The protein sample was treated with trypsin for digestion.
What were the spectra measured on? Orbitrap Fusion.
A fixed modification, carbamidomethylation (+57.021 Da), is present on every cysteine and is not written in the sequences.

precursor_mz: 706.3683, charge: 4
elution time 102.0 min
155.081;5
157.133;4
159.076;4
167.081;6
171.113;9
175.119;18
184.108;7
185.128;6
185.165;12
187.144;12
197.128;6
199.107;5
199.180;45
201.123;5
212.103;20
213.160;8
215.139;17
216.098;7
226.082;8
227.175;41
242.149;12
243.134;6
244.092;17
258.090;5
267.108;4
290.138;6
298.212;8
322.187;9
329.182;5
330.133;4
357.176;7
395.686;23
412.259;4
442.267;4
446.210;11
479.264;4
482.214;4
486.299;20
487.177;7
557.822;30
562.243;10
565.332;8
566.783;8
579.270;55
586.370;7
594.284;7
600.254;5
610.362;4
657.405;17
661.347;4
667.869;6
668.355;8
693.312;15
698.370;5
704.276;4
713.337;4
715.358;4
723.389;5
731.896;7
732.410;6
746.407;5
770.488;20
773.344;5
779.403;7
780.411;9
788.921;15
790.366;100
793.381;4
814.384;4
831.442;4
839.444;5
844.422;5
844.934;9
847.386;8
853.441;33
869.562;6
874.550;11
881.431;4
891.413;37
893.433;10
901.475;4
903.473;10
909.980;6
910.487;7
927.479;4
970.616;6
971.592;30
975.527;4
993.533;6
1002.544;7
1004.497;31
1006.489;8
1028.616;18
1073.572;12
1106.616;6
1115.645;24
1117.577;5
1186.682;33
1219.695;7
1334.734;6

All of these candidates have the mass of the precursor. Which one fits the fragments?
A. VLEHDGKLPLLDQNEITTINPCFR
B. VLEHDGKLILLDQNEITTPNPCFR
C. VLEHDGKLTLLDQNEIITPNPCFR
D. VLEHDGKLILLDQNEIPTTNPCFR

VLEHDGKLTLLDQNEIITPNPCFR, candidate C.

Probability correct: 99%
Fragment matches:
- 175.119: y1
- 322.187: y2
- 482.214: y3
- 579.270: y4
- 290.138: y4 2+
- 693.312: y5
- 790.366: y6
- 395.686: y6 2+
- 891.413: y7
- 446.210: y7 2+
- 1004.497: y8
- 1117.577: y9
- 213.160: b2
- 479.264: b4
- 594.284: b5
- 779.403: b7
- 993.533: b9
- 1106.616: b10
- 1219.695: b11
- 1334.734: b12
- 667.869: b12 2+
- 731.896: b13 2+
- 788.921: b14 2+
- 853.441: b15 2+
- 909.980: b16 2+
- 562.243: y4-NH3
- 773.344: y6-NH3
- 793.381: y13-H2O 2+
- 975.527: b9-H2O
- 723.389: b13-NH3 2+
- 780.411: b14-NH3 2+
- 844.934: b15-NH3 2+
- 901.475: b16-NH3 2+
- 185.165: a2
- 171.113: internal TP-CO
- 184.108: internal PN-CO
- 187.144: internal LT-CO
- 197.128: internal LT-H2O
- 199.107: internal TP
- 199.180: internal LL-CO
- 212.103: internal PN
- 215.139: internal LT
- 216.098: internal DQ-CO
- 227.175: internal LL
- 243.134: internal LE
- 244.092: internal DQ
- 258.090: internal PC
- 267.108: internal EH
- 357.176: internal LDQ
- 487.177: internal DQNE
- 910.487: b16 2+ isotope